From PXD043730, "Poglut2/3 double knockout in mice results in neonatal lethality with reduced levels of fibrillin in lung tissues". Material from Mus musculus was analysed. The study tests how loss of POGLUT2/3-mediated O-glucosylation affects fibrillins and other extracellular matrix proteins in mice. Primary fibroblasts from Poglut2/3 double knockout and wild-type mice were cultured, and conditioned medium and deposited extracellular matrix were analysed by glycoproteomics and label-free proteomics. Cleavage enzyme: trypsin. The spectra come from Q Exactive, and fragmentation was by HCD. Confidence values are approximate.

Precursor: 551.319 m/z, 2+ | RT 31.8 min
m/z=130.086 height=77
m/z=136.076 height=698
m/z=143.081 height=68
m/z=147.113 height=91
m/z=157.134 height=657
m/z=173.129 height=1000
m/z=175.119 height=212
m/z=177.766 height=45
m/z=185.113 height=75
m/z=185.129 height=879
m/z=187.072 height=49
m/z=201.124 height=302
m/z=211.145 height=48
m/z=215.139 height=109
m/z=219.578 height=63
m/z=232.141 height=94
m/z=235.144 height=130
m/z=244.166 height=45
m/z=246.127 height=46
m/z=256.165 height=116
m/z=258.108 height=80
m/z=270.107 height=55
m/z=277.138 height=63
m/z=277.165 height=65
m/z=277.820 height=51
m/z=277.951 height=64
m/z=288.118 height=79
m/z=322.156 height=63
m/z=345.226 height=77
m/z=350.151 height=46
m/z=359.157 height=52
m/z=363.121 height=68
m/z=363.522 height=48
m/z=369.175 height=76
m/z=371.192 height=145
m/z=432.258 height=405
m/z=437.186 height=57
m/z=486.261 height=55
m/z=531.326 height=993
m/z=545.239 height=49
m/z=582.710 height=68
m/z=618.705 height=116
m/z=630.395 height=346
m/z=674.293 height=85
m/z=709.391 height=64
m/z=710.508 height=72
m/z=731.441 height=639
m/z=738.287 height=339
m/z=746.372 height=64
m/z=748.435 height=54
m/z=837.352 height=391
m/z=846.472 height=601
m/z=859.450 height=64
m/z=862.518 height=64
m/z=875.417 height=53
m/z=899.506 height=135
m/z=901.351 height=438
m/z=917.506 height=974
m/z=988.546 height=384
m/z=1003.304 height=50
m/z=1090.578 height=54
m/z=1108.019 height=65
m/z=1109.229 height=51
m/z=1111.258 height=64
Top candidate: LAADTVVSLGR
How sure: 99%
Modifications: none | Calculated mass: 1100.6190 Da | Intensity explained: 65% | Cleavages seen: 10 of 10 | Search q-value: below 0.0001 | Taxon: Mus musculus | Observed mass: 1100.623 Da | Order not fixed by the main ion series: none
Assigned peaks: 143.081 is int(AA), 157.134 is a2, 173.129 is int(TV-CO), 175.119 is y1, 185.129 is b2, 187.072 is int(AD), 201.124 is int(TV), 232.141 is y2, 256.165 is b3, 258.108 is int(AAD), 270.107 is int(ADT-H2O), 288.118 is int(ADT), 345.226 is y3, 359.157 is int(AADT), 371.192 is b4, 432.258 is y4, 486.261 is y10-NH3 2+, 531.326 is y5, 630.395 is y6, 731.441 is y7, 846.472 is y8, 917.506 is y9, 988.546 is y10